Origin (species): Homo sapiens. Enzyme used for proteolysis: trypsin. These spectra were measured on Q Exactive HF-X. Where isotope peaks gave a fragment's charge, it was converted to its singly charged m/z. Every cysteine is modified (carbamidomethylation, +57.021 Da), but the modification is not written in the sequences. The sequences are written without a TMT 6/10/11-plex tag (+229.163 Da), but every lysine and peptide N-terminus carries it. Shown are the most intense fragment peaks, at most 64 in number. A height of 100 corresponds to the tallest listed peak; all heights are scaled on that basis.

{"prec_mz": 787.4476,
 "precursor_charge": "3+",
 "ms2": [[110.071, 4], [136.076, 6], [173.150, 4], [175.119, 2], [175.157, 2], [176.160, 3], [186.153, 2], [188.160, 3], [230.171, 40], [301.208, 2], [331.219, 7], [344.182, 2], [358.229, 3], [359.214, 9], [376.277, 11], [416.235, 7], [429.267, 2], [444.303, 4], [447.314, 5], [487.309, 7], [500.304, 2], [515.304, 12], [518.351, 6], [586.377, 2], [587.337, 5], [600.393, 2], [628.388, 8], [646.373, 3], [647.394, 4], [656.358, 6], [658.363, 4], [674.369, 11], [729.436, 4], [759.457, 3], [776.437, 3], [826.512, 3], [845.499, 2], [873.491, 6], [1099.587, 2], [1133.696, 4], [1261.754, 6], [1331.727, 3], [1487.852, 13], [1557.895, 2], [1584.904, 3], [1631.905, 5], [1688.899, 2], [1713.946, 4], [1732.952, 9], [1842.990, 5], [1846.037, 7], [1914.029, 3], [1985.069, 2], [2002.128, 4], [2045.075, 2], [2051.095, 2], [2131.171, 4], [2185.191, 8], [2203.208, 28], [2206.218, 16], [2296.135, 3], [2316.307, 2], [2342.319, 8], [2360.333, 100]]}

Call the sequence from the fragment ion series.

With a charge of 3+, the precursor at m/z 787.4476 amounts to 2359.321 Da as a neutral molecule.

With water plus a proton (19.018) as the starting point, the y ladder from the C-terminus reads:
y1 376.277: +357.259 = K(+229.16)
y2 447.314: +71.037 = A
y3 518.351: +71.037 = A
y4 647.394: +129.043 = E
y5 776.437: +129.043 = E
y6 1133.696: +357.259 = K(+229.16)
y7 1261.754: +128.058 = Q
y9 1487.852: +226.098 = a gap that fits E + P (order open)
y11 1631.905: +144.053 = a gap that fits G + S (order open)
y12 1732.952: +101.047 = T
y13 1846.037: +113.085 = L/I
y(n) 2002.128: +156.091 = a gap that fits R, or G + V (order open)
Difference between MH+ and the last y ion: 358.20 = E with the terminal +229.16

Reading the b ions from the N-terminus, with a proton (1.007) as the start:
b1 359.214: +358.207 = E with the terminal +229.16
b2 416.235: +57.021 = G
b3 515.304: +99.069 = V
b4 628.388: +113.084 = L/I
b5 729.436: +101.048 = T
b7 873.491: +144.055 = a gap that fits G + S (order open)
b9 1099.587: +226.096 = a gap that fits E + P (order open)
b11 1584.904: +485.317 = a gap that fits K(+229.16) + Q (order open)
b12 1713.946: +129.042 = E
b13 1842.990: +129.044 = E
b14 1914.029: +71.039 = A
b15 1985.069: +71.040 = A
Mass difference, last b ion to MH+ minus H2O: 357.25 = K(+229.16)

Result: EGVLT(144.055 Da)(226.096 Da)QKEEAAK, incomplete where a mass is shown. L stands for leucine or isoleucine, which have the same mass.

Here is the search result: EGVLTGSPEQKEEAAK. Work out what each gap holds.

144.055 = GS (calculated 144.053)
226.096 = PE (calculated 226.095)
Total: 2359.320 Da calculated, 2359.321 Da from the precursor.

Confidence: high, 99%
Fragment annotation:
precursor: 2360.33
whole tag: 230.17
y9: 1487.85
b3: 515.30
y1: 376.28
y12: 1732.95
b1: 359.21
b4: 628.39
b2: 416.24
a3: 487.31
a1: 331.22
y13: 1846.04
y3: 518.35
b7: 873.49
y7: 1261.75
y11: 1631.91
y2: 447.31
b13: 1842.99
y15: 2002.13
b5: 729.44
y4: 647.39
b12: 1713.95
y6: 1133.70
y5: 776.44
b14: 1914.03
b11: 1584.90
b15: 1985.07
b9: 1099.59
a7: 845.50
a4: 600.39